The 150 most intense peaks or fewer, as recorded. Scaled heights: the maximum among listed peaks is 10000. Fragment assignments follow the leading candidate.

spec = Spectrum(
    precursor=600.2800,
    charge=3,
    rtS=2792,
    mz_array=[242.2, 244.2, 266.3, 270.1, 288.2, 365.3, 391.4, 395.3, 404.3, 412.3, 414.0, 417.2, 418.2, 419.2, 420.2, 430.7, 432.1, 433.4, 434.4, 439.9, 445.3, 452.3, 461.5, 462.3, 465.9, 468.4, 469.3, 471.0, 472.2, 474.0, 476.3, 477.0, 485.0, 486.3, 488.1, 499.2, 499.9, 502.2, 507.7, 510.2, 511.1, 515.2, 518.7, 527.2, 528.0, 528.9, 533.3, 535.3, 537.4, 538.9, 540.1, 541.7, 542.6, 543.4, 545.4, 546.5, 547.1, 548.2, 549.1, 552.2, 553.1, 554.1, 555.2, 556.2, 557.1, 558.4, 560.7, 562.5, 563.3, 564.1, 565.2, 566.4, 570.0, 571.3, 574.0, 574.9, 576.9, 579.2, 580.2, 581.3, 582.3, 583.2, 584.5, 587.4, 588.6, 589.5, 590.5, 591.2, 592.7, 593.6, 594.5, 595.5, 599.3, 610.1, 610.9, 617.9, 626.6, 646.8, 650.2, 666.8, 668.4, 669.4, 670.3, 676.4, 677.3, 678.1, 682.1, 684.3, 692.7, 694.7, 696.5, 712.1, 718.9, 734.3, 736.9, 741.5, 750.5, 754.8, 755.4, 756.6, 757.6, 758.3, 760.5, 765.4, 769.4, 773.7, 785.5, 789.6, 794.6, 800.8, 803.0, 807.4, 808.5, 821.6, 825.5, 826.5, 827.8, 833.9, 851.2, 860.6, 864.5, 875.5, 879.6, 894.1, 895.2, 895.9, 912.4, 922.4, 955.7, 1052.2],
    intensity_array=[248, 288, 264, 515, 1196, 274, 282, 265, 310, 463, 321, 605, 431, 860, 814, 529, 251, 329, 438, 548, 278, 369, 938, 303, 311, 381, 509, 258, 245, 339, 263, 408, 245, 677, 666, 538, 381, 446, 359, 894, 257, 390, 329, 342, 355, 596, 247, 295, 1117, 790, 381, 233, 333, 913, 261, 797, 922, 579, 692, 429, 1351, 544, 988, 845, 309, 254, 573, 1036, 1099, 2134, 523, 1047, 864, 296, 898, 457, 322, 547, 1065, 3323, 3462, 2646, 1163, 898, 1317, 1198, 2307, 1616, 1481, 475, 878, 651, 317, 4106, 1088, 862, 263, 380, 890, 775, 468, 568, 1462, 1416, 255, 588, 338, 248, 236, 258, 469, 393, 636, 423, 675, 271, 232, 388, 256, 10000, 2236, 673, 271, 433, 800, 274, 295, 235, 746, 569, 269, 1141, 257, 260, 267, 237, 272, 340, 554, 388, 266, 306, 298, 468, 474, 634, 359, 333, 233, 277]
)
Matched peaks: 547.1 is y4 | 676.4 is y5 | 807.4 is y6 | 461.5 is y7²⁺ | 566.4 is y9²⁺ | 610.1 is y10²⁺ | 756.6 is y13²⁺ | 288.2 is b3 | 581.3 is b6 | 668.4 is b7 | 765.4 is b8 | 562.5 is b11²⁺ | 563.3 is b6-H2O | 617.9 is b12-H2O²⁺ | 594.5 is prec-H2O³⁺ | 677.3 is y5 M+1 | 808.5 is y6 M+1
Suggested sequence: DATPPVSPINMEDQER (near certain)
Modified residues: none
Formula: C74H119N21O29S
Calculated monoisotopic mass: 1797.8203 Da
Precursor mass error: -1.2 ppm
Cleavages seen: 8 of 15
Neutral mass: 1797.818 Da
Order not fixed by the main ion series: D1-T3, P4-V6, D13-R16

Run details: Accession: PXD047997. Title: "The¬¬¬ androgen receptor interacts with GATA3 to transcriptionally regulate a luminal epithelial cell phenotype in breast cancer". The sample was obtained from Homo sapiens. The sample: material: breast cancer cell line chromatin; extract: chromatin immunoprecipitation (RIME). Digestion of the proteins employed trypsin. Setup: LTQ Orbitrap Velos, CID. Fragments were measured at unit resolution, so match them within 0.5 m/z.